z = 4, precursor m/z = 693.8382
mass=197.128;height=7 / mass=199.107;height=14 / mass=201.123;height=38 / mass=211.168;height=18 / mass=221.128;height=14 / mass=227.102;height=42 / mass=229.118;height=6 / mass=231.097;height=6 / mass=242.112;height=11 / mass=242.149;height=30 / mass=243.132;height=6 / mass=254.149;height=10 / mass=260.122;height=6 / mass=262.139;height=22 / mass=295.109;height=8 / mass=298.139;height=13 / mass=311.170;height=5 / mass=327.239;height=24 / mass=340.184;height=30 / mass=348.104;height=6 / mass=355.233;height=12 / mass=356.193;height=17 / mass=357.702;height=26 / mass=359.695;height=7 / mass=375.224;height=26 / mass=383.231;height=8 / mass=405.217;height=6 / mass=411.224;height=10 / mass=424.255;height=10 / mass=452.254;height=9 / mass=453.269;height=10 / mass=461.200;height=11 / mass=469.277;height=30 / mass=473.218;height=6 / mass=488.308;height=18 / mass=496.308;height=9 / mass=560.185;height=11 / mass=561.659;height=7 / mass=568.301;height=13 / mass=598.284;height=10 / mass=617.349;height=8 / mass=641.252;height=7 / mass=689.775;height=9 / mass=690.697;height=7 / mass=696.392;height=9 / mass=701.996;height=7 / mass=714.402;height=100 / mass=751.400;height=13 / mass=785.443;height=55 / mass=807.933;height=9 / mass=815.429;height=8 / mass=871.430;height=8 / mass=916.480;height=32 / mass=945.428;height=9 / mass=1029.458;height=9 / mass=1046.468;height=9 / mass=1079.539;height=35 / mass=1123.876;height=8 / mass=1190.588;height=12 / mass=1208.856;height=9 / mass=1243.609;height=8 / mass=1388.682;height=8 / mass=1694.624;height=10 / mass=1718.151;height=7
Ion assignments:
y(2) 262.139
y(3) 375.224
y(4) 488.308
y(5) 617.349
y(6) 714.402
y(6)++ 357.702
y(7) 785.443
y(8) 916.480
y(9) 1079.539
b(3) 242.149
b(4) 355.233
b(5) 469.277
b(9) 945.428
b(10) 1046.468
y(6)-H2O 696.392
y(10)-NH3 1190.588
b(5)-NH3 452.254
a(4) 327.239
internal-PE-CO 199.107
internal-ID-CO 201.123
internal-PE 227.102
internal-ID 229.118
internal-TE 231.097
internal-TGT-H2O 242.112
internal-EI 243.132
internal-TGT 260.122
internal-YM 295.109
internal-APE 298.139
internal-PEI 340.184
internal-PC[+45.9877]T 348.104
internal-AGIN 356.193
internal-APEI 411.224
internal-PEII 453.269
internal-PEIID 568.301
Sequences that fit:
  LAGINPC[+45.9877]TETFTGTLQYMAPEIIDK, probable, 90%
Protein: mitogen-activated protein kinase kinase kinase (MAP3K5, A0A8C0M897); Protein positions: 821-845; Measured neutral mass: 2771.324 Da

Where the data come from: Material from Canis lupus familiaris was analysed. Proteins were cut into peptides with trypsin. What were the spectra measured on? Q Exactive.